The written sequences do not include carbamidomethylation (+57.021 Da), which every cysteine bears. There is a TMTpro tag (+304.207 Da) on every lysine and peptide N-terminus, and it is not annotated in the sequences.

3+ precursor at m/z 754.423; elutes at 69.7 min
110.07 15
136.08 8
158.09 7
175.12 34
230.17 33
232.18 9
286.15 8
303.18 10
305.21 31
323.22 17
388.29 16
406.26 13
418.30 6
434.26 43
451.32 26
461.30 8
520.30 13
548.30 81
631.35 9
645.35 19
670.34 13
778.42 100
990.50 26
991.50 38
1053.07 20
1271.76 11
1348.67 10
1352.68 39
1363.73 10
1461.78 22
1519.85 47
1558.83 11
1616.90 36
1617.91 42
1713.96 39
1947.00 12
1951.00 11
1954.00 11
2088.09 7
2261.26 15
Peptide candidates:
1) ENPPPKPDFSQLQR | firm, 99%
Modified residues: only the fixed ones
Elemental formula: C89[13C]14H163N23[15N]4O29
Matched intensity: 63%
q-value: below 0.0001
Neutral mass: 2260.247 Da
Residues the ladder does not order: P5-K6, P7-D8, S10-L12
Interpreted peaks: 778.42 y6, 548.30 b2, 1519.85 y10, 434.26 b1, 1617.91 y11 iso1, 1713.96 y12, 1616.90 y11, 175.12 y1, 305.21 cleaved tag, 990.50 y8, 645.35 b3, 2261.26 prec, 520.30 a2, 406.26 a1, 1271.76 b6, 303.18 y2, 631.35 y5, 286.15 y2-NH3, 158.09 y1-NH3

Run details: Organism(s): Mus musculus. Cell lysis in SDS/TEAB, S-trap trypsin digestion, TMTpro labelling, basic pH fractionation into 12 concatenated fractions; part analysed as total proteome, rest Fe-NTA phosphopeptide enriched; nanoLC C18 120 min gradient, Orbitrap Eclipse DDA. Sample conditions: material: chondrocytes; extract: total protein (unenriched); fraction: 05. Cleavage enzyme: trypsin.